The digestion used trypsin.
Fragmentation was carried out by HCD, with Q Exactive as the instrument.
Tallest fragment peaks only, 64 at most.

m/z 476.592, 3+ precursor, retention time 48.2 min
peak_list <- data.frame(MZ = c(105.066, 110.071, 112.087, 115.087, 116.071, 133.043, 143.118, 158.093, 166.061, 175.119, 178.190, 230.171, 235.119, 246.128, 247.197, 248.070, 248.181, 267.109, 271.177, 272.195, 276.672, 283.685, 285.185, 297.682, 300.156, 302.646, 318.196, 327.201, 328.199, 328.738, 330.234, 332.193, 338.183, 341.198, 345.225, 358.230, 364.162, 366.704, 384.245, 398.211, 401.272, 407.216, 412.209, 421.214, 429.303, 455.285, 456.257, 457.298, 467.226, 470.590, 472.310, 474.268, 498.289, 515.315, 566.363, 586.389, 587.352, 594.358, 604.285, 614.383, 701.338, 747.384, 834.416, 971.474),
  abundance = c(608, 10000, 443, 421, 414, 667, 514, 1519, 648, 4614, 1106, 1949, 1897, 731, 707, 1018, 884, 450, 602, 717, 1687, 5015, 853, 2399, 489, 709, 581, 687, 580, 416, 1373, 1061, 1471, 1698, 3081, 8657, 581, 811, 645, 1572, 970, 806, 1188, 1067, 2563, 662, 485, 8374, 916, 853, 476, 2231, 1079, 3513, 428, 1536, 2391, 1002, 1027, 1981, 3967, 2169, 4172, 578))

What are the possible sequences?
(+229.16)-QVHSC(+57.02)LEGLR (prob. 99%)

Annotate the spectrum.
175.119,y1
345.225,y3
474.268,y4
587.352,y5
747.384,y6
834.416,y7
971.474,y8
358.230,b1
457.298,b2
594.358,b3
297.682,b3^2
341.198,b4^2
421.214,b5^2
158.093,y1-NH3
271.177,y2-NH3
328.199,y3-NH3
456.257,y4-H2O
332.193,b4-H2O^2
412.209,b5-H2O^2
330.234,a1
429.303,a2
566.363,a3
470.590,precursor-H2O^3
248.070,SC(+57.02) internal
300.156,LEG internal
110.071,H immonium
112.087,R-NH3 immonium
133.043,C(cam) immonium
230.171,whole tag

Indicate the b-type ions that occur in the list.
b1, b2, b3, b4 and b5.